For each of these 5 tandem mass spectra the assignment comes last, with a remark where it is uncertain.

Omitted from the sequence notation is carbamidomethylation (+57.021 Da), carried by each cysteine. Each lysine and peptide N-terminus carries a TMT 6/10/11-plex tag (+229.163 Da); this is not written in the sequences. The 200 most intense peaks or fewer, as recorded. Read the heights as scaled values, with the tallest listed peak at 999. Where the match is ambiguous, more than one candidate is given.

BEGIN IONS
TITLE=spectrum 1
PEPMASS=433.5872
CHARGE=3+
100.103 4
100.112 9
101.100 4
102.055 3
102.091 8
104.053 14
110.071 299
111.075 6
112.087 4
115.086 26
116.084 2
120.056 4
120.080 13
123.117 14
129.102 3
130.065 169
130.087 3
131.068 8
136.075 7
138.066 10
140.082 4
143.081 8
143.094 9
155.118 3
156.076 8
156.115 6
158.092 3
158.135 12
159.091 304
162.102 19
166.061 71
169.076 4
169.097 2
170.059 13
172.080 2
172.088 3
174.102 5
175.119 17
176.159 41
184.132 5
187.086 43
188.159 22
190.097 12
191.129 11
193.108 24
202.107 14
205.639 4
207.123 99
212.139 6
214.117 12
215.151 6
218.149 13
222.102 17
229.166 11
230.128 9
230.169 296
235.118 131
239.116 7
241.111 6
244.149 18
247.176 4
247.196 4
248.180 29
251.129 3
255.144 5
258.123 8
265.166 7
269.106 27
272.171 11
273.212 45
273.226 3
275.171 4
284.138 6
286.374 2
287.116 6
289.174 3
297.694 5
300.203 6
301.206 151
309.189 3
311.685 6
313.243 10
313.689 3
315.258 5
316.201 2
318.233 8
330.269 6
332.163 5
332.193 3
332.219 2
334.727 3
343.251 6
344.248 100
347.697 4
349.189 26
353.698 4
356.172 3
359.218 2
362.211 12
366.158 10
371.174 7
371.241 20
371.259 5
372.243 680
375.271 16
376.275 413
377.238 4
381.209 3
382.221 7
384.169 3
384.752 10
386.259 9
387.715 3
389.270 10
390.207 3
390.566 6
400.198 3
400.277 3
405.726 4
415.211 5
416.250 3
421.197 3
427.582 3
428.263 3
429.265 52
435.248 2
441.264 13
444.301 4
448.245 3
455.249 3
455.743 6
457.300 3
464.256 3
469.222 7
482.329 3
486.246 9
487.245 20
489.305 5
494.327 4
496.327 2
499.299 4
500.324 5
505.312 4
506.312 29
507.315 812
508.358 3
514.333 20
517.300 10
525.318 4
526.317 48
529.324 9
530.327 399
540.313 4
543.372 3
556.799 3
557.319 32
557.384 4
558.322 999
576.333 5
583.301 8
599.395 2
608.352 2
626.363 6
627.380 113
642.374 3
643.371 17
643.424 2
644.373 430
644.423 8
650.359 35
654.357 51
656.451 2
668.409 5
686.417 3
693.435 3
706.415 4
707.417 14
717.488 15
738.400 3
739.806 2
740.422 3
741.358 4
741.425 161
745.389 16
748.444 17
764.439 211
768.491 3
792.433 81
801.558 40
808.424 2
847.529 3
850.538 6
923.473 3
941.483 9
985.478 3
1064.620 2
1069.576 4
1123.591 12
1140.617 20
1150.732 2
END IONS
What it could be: {"AAWPHMK": 0.90}
Error: +2.1 ppm
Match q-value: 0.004
Protein match: Peroxisomal multifunctional enzyme type 2 (NEMVEDRAFT_v1g217427, A7STV7)
Taxon: Nematostella vectensis
Identified fragments: b3 558.322, y2 507.315, b2 372.243, y3 644.373, y1 376.275, a3 530.327, imm(W) 159.091, imm(H) 110.071, whole tag 230.169, a5 764.439, y4 741.425, b1 301.206, internal PH 235.118, a2 344.248, internal PH-CO 207.123, b5 792.433, a1 273.212, internal HM 269.106, imm(M) 104.053, internal PHM 366.158, internal AW-CO 230.128, internal AW 258.123, internal WP 284.138, y3-H2O 626.363, internal HM-CO 241.111, y5-NH3^2 455.743, imm(H)+i 111.075, y2-H2O 489.305, b3-H2O 540.313, p-H2O^3 427.582, b5-H2O^2 387.715, b6 923.473, internal WPH 421.197, y5^2 464.256

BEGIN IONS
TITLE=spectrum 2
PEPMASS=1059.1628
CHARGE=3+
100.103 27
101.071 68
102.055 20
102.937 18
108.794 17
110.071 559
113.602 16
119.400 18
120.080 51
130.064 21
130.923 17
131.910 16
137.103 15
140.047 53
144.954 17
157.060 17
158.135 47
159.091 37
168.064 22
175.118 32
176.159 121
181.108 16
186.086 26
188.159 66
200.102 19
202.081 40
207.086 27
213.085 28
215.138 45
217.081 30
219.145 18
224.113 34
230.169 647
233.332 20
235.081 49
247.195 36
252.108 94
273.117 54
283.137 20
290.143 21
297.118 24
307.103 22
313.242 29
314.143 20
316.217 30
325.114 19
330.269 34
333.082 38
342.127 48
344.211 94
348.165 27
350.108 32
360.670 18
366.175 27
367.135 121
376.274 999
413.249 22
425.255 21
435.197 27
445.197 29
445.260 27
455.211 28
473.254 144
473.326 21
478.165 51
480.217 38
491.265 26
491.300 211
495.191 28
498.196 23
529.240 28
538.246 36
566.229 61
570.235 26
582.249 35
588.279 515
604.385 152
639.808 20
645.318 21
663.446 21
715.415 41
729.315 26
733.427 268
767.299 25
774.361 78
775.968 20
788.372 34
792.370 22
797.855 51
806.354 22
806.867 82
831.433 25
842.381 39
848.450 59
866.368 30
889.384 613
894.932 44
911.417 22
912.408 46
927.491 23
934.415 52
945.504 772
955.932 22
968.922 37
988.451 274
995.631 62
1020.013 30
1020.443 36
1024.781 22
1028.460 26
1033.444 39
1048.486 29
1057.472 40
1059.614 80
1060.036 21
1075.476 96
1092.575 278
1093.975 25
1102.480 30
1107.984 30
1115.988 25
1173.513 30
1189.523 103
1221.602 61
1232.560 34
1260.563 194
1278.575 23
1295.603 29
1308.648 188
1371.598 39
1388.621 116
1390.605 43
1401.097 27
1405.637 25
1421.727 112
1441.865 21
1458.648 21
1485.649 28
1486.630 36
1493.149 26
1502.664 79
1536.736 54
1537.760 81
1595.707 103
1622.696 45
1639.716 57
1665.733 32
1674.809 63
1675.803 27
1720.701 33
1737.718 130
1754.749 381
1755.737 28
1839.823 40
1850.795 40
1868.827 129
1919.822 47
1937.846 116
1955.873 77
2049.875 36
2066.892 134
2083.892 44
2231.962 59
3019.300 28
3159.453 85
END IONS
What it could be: none found

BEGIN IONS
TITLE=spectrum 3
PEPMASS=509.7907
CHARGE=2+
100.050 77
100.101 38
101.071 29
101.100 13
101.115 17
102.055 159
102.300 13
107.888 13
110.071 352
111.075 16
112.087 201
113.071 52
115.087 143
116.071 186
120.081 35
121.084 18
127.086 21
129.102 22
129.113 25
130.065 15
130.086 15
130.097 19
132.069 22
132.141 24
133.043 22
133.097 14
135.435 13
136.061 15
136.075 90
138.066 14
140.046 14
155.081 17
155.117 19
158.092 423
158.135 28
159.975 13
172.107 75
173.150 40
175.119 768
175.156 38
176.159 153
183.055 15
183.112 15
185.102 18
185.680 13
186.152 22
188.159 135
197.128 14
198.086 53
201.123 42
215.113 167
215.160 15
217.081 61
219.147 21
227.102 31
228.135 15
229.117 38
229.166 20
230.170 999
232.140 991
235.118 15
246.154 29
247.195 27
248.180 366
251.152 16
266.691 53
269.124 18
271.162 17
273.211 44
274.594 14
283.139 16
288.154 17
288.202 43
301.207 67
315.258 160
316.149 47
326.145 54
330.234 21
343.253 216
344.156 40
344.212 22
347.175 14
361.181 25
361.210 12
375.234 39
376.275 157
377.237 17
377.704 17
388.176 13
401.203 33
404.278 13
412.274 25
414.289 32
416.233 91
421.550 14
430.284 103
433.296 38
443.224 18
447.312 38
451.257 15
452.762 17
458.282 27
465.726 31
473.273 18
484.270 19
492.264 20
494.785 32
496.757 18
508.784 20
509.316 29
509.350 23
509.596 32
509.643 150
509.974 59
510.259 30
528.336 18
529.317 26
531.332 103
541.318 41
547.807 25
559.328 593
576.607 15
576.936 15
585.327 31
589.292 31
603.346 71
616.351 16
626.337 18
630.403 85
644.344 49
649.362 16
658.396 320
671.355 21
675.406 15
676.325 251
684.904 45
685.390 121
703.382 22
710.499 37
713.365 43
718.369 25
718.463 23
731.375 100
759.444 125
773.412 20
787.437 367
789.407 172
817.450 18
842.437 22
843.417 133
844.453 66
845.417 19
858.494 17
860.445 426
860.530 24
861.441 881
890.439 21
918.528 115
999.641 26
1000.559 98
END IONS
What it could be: {"LSEVEGR": 0.65}
Identified fragments: whole tag 230.170, y2 232.140, y1 175.119, b3 559.328, y1-NH3 158.092, b5 787.437, b4 658.396, y6 676.325, b1 343.253, imm(R-NH3) 112.087, y2-NH3 215.113, a1 315.258, imm(E) 102.055, a5 759.444, a3 531.332, b2 430.284, a4 630.403, b6 844.453, internal SEV 316.149, b3-H2O 541.318, y3-NH3 344.156, y5 589.292, imm(R) 129.113, b2-H2O 412.274, y3 361.181, y4-NH3 443.224

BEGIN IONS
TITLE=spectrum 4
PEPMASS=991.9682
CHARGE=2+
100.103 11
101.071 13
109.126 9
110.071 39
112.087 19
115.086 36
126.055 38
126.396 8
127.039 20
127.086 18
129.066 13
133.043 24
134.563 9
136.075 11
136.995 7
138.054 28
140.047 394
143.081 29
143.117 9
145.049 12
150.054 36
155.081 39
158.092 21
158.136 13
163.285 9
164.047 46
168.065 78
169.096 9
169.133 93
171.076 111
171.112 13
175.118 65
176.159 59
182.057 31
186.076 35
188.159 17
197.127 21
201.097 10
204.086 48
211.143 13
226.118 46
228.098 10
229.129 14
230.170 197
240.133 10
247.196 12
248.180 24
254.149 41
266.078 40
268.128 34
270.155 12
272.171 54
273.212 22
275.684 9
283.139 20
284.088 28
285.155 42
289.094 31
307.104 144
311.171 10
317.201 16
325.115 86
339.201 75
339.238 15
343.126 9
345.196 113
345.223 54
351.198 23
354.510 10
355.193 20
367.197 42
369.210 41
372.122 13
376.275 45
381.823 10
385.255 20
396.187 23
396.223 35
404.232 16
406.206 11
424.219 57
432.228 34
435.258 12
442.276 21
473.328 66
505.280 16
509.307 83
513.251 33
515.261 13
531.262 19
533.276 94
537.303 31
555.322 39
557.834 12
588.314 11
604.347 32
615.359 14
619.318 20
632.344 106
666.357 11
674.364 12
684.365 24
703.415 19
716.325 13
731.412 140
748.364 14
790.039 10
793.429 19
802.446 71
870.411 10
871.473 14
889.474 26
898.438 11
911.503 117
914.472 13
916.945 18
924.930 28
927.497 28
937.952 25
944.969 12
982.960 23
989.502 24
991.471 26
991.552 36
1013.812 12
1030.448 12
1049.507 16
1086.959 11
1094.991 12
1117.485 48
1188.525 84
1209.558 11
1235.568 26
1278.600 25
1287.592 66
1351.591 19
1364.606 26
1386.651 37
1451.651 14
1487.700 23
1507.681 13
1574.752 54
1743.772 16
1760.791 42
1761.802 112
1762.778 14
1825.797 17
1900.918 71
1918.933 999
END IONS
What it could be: {"DSTVVASCGEESM[Oxidation]LPR": 0.99}
Error: -3.5 ppm
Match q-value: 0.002
Protein match: RING-type domain-containing protein (NEMVEDRAFT_v1g198272, A7RK42)
Taxon: Nematostella vectensis
Identified fragments: whole tag 230.170, b5 731.412, b1 345.196, b4 632.344, b3 533.276, y11-CH4SO 1188.525, b6 802.446, y12-CH4SO 1287.592, y1 175.118, y2 272.171, y15-CH4SO 1574.752, y10-CH4SO 1117.485, y5-CH4SO 555.322, b2 432.228, a4 604.347, b11 1364.606, b7 889.474, b10 1235.568, imm(C(cam)) 133.043, y6-CH4SO 684.365, p-H2O^2 982.960, y1-NH3 158.092, y3 385.255, y5 619.318, a5 703.415, y12 1351.591, imm(R-NH3) 112.087, a3 505.280, b8 1049.507, a2 404.232, a1 317.201, y6 748.364, b7-H2O 871.473, b12 1451.651, b3-H2O 515.261

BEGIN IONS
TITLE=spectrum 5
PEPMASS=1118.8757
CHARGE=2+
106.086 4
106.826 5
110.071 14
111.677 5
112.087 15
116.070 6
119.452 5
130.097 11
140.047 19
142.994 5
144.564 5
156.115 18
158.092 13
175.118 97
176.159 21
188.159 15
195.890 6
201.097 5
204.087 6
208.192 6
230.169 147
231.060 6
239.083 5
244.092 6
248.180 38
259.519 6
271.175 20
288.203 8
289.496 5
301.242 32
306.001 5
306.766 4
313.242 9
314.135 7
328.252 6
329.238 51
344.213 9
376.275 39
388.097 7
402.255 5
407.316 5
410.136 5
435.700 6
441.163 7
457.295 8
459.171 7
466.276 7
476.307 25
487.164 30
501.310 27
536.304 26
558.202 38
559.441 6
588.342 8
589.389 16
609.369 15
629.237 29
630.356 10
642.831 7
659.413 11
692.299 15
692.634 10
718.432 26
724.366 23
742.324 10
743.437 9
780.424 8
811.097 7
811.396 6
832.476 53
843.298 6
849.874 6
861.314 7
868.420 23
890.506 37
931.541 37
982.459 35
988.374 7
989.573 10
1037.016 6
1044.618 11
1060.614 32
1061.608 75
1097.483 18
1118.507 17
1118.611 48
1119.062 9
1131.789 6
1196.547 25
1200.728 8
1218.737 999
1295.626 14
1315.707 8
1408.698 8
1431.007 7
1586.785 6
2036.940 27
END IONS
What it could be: not identified

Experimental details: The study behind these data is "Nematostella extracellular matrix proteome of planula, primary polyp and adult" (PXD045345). The sample was obtained from Nematostella vectensis. The study defines the extracellular matrix proteome (matrisome) of the sea anemone Nematostella vectensis and how it changes across life stages. Decellularized mesoglea from planula larvae (3 dpf), primary polyps (10 dpf) and adults was analysed in biological triplicates by TMT9plex quantitative proteomics with high pH fractionation. The protein sample was treated with trypsin for digestion. Run on Q Exactive.